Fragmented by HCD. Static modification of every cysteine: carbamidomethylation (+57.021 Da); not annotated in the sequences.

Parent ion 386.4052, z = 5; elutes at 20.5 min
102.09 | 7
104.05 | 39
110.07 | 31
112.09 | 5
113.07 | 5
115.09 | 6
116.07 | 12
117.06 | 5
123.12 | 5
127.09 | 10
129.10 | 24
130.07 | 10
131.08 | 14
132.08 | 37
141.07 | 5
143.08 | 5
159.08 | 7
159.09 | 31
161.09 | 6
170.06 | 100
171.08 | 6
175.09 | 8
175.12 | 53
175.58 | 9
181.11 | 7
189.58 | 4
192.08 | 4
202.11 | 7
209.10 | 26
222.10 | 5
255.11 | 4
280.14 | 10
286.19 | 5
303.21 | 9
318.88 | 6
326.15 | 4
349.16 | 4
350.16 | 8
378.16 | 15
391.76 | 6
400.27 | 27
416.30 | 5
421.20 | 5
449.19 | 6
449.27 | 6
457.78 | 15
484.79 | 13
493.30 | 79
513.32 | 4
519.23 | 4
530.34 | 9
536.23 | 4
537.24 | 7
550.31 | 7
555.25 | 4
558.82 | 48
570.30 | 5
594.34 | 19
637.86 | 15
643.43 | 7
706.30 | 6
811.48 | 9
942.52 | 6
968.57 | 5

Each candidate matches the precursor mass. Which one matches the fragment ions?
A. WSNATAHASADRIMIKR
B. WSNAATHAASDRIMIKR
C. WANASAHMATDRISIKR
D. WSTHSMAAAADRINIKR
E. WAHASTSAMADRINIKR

E; WAHASTSAMADRINIKR. The counts of b and y ions that match are 3 for A, 3 for B, 3 for C, 8 for D and 11 for E.

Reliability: 99%
What each peak is: 104.05 (imm M) | 110.07 (imm H) | 112.09 (imm R-NH3) | 131.08 (AS-CO internal) | 141.07 (AS-H2O internal) | 159.08 (AS internal) | 159.09 (imm W) | 175.12 (y1) | 181.11 (AH-CO internal) | 209.10 (AH internal) | 280.14 (AHA internal) | 286.19 (y2-NH3) | 303.21 (y2) | 391.76 (y6-NH3²⁺) | 400.27 (y6²⁺) | 416.30 (y3) | 449.27 (y7-NH3²⁺) | 457.78 (y7²⁺) | 484.79 (y8-NH3²⁺) | 493.30 (y8²⁺) | 513.32 (y4-NH3) | 530.34 (y4) | 550.31 (y9-NH3²⁺) | 558.82 (y9²⁺) | 594.34 (y10²⁺) | 637.86 (y11²⁺) | 643.43 (y5) | 968.57 (y8-NH3)